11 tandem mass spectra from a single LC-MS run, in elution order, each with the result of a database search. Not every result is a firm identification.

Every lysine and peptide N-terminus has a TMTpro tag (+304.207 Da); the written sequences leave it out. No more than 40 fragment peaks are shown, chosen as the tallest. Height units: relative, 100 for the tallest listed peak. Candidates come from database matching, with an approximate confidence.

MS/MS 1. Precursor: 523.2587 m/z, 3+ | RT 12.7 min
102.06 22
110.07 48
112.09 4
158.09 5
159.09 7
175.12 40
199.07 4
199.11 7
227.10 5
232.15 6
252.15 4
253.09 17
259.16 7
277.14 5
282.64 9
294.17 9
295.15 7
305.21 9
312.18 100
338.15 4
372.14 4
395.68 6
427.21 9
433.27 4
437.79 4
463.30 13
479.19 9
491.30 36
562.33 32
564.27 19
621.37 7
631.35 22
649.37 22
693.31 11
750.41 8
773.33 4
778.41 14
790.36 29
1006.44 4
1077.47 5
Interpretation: WASEPEHDHR
Posterior probability: 99%
Other possibilities: none found
Error: +2.7 ppm
Backbone bonds with an ion: 9 of 9
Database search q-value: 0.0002
Identified fragments:
y2	312.18
imm(H)	110.07
y1	175.12
b1	491.30
b2	562.33
y6	790.36
b3	649.37
b3-H2O	631.35
imm(E)	102.06
y4	564.27
int HD	253.09
b4	778.41
a1	463.30
y5	693.31
int PEHD	479.19
tag ion	305.21
y4++	282.64
y2-H2O	294.17
y3	427.21
a4	750.41
int EP-CO	199.11
imm(W)	159.09
y2-NH3	295.15
a3	621.37
y6++	395.68
y9	1077.47
y1-NH3	158.09
int EP	227.10
y8	1006.44
y5-H2O++	338.15
imm(R-NH3)	112.09
y6-NH3	773.33

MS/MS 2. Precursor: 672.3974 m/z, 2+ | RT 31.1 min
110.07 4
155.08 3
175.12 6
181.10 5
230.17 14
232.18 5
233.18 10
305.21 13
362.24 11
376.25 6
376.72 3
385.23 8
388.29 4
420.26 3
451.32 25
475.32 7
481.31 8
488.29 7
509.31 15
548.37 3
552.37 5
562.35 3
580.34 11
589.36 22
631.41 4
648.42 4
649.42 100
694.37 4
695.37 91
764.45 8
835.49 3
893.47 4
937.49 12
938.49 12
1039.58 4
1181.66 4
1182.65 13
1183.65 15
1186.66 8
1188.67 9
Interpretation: GFADPTK
Posterior probability: 99%
Other possibilities: none found
Error: +4.5 ppm
Backbone bonds with an ion: 6 of 6
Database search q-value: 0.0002
Identified fragments:
y3	649.42
b4	695.37
y1	451.32
b2	509.31
tag ion	305.21
b1	362.24
b3	580.34
y4	764.45
a2	481.31
y2	552.37
y3-H2O	631.41
b6	893.47
y5	835.49

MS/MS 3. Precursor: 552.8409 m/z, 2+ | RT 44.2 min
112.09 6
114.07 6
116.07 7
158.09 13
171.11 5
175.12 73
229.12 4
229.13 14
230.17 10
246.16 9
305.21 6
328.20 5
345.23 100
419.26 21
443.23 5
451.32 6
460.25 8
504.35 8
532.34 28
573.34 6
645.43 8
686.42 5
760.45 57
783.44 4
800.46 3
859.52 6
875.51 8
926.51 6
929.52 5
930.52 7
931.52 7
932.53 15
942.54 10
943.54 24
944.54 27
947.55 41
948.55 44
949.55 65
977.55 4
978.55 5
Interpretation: NILDVAR
Posterior probability: 50%
Other possibilities: NLLDVAR, 50%
Identified fragments (top candidate):
y3	345.23
y1	175.12
b4	760.45
b2	532.34
b1	419.26
y2-NH3	229.13
y1-NH3	158.09
y2	246.16
y4	460.25
b3	645.43
a2	504.35
tag ion	305.21
imm(R-NH3)	112.09
y5	573.34
b5	859.52
y4-NH3	443.23
int VA	171.11
y3-NH3	328.20
y6	686.42
int LD	229.12

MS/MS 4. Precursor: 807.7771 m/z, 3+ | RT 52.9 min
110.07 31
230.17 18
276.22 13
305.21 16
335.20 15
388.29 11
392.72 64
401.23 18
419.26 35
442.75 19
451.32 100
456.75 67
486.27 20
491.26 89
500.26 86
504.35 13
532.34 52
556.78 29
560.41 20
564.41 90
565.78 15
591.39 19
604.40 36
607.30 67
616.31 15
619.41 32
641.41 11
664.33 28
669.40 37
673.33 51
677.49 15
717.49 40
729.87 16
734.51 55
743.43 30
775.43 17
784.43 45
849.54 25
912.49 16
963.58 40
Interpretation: NIHDQSMTNINDGLLK
Posterior probability: 99%
Other possibilities: none found
Error: +4.8 ppm
Backbone bonds with an ion: 15 of 15
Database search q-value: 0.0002
Identified fragments:
y1	451.32
y2	564.41
b6-H2O++	491.26
b6++	500.26
b8-H2O++	607.30
b5++	456.75
b4++	392.72
y4	734.51
b2	532.34
b9++	673.33
b4	784.43
y6	963.58
y4-NH3	717.49
b3	669.40
b1	419.26
imm(H)	110.07
b7-H2O++	556.78
b9-H2O++	664.33
y5	849.54
b5	912.49
tag ion	305.21
b10++	729.87
b7++	565.78
b3++	335.20
y3	677.49
b8++	616.31
a2	504.35
a3	641.41

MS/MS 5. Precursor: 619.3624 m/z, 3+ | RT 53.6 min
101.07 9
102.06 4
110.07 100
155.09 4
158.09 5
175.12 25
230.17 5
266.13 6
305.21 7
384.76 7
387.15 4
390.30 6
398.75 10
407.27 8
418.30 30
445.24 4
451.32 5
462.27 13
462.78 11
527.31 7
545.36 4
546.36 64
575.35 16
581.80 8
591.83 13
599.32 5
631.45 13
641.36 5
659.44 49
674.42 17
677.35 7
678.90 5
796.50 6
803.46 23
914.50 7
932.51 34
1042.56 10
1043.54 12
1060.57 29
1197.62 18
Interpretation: IQIHQEEVLSSLR
Posterior probability: 99%
Other possibilities: none found
Error: +8.9 ppm
Backbone bonds with an ion: 10 of 12
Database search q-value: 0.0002
Identified fragments:
imm(H)	110.07
b2	546.36
b3	659.44
y8	932.51
b1	418.30
y9	1060.57
y1	175.12
y7	803.46
y10	1197.62
y6	674.42
y5	575.35
a3	631.45
y4	462.27
b7++	591.83
y9-NH3	1043.54
b5++	462.78
b4++	398.75
y9-H2O	1042.56
imm(Q)	101.07
b6++	527.31
tag ion	305.21
y8-H2O	914.50
int HQ	266.13
a1	390.30
b4	796.50
y1-NH3	158.09
b8++	641.36
y10++	599.32
y4-NH3	445.24
imm(E)	102.06
int QEE	387.15

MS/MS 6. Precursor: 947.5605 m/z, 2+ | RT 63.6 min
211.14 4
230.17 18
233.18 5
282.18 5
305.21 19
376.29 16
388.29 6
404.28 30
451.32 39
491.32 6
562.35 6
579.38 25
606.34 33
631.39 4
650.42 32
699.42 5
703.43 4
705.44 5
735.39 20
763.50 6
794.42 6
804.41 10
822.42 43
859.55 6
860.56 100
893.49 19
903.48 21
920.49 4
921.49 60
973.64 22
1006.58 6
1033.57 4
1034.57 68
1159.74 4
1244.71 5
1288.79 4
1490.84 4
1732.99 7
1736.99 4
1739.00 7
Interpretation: VSDESVLPLAQK
Posterior probability: 99%
Other possibilities: none found
Error: -0.2 ppm
Backbone bonds with an ion: 11 of 11
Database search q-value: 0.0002
Identified fragments:
y5	860.56
b7	1034.57
b6	921.49
b5	822.42
y1	451.32
b3	606.34
y3	650.42
b1	404.28
y2	579.38
y6	973.64
b6-H2O	903.48
b4	735.39
tag ion	305.21
a6	893.49
a1	376.29
b5-H2O	804.41
y4	763.50
b2	491.32
y2-NH3	562.35
a7	1006.58
a5	794.42
b9	1244.71
int PLA	282.18
y9	1288.79
y8	1159.74
y11	1490.84
int LP	211.14

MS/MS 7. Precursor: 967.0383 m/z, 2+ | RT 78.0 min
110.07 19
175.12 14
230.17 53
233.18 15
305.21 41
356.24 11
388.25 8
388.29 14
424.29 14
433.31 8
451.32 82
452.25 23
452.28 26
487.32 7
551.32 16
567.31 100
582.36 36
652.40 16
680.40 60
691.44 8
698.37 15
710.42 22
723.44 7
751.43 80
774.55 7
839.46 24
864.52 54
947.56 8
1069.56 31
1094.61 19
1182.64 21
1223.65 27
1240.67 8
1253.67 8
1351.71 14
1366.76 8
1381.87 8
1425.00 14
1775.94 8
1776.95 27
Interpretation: FDLALTEEQMK
Posterior probability: 99%
Other possibilities: none found
Error: +5.0 ppm
Backbone bonds with an ion: 9 of 10
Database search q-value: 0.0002
Identified fragments:
b2	567.31
y1	451.32
b4	751.43
b3	680.40
b5	864.52
tag ion	305.21
y2	582.36
y6	1069.56
b8	1223.65
b1	452.28
y4	839.46
y3	710.42
y7	1182.64
b7	1094.61
a3	652.40
b9	1351.71
a1	424.29
y9	1366.76
b6-H2O	947.56
y8	1253.67
y1-H2O	433.31
a4	723.44

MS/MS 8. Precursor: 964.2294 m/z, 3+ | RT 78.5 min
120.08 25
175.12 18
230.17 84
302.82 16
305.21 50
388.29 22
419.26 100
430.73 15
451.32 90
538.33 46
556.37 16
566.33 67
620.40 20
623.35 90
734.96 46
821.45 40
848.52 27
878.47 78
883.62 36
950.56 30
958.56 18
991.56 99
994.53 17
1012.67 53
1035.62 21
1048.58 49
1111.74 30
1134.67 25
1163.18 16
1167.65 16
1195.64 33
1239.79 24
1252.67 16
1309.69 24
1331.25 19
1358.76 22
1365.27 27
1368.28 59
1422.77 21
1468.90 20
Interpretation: NFGPTGIGFGGLTQQVEKK
Posterior probability: 99%
Other possibilities: none found
Error: +4.5 ppm
Backbone bonds with an ion: 16 of 18
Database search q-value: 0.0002
Identified fragments:
b1	419.26
b7	991.56
y1	451.32
b3	623.35
b6	878.47
b2	566.33
y3	1012.67
tag ion	305.21
b8	1048.58
y7++	734.96
a2	538.33
b5	821.45
y2	883.62
b9	1195.64
y12++	950.56
y4	1111.74
y10++	848.52
y16++	1134.67
imm(F)	120.08
b11	1309.69
y5	1239.79
b12	1422.77
y14++	1035.62
y5++	620.40
y7	1468.90
p-NH3+++	958.56
y17++	1163.18
a9	1167.65
b10	1252.67
y4++	556.37

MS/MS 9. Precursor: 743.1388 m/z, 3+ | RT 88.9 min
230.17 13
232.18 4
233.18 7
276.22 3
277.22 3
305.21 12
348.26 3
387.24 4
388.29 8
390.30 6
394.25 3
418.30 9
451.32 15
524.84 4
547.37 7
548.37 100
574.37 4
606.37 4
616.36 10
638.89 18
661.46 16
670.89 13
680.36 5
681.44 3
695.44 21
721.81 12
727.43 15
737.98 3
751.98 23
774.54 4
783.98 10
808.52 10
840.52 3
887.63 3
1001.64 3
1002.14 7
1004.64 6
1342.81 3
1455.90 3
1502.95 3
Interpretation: LM[Oxidation]DKVELLLPK
Posterior probability: 99%
Other possibilities: none found
Error: +4.6 ppm
Backbone bonds with an ion: 8 of 10
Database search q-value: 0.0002
Identified fragments:
y2	548.37
y3	661.46
b7++	727.43
y1	451.32
b6++	670.89
p-CH4SO+++	721.81
tag ion	305.21
b8++	783.98
b3-CH4SO	616.36
b1	418.30
a1	390.30
b3	680.36
y4	774.54
b5++	606.37
b8-CH4SO	1502.95
b9++	840.52
y5	887.63

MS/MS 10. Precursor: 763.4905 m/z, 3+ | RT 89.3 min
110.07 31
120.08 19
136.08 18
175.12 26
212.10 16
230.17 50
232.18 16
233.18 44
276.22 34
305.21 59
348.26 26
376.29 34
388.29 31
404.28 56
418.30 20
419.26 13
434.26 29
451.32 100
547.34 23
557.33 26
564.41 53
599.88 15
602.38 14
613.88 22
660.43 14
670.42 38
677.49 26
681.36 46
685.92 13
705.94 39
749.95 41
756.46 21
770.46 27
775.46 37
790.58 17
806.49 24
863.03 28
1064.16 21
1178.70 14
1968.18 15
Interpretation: ELIDKYQLLIK
Posterior probability: 99%
Other possibilities: none found
Error: +7.0 ppm
Backbone bonds with an ion: 9 of 10
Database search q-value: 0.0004
Identified fragments:
y1	451.32
tag ion	305.21
y2	564.41
b7++	749.95
b4	775.46
b1	434.26
b9++	863.03
y3	677.49
b8++	806.49
b2	547.34
imm(Y)	136.08
y4	790.58
b3	660.43
b6++	685.92

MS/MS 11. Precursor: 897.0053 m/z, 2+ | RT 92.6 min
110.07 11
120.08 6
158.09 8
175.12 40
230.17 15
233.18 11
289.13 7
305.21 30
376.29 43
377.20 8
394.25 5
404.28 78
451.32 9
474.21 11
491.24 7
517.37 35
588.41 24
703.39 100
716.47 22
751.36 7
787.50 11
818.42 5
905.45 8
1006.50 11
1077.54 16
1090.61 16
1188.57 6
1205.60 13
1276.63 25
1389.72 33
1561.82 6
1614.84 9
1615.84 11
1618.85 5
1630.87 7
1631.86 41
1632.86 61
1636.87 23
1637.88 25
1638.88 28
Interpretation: VLAQATSDLVNAMR
Posterior probability: 99%
Other possibilities: none found
Error: +6.8 ppm
Backbone bonds with an ion: 11 of 13
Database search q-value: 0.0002
Identified fragments:
y6	703.39
b1	404.28
a1	376.29
y1	175.12
b2	517.37
y13	1389.72
tag ion	305.21
y12	1276.63
b3	588.41
b4	716.47
y10	1077.54
b8	1090.61
y11	1205.60
b5	787.50
y4-NH3	474.21
y9	1006.50
y3	377.20
y8	905.45
y1-NH3	158.09
y4	491.24
y2-NH3	289.13
y11-NH3	1188.57
y7	818.42

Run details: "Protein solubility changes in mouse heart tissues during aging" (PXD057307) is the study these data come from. The origin of the sample is Mus musculus. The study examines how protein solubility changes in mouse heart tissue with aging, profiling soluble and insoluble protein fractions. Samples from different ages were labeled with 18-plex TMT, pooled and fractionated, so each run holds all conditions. Sample conditions: material: heart tissue; fraction: 40. The peptides come from proteins digested with trypsin. MS instrument: Q Exactive HF | fragmentation: HCD.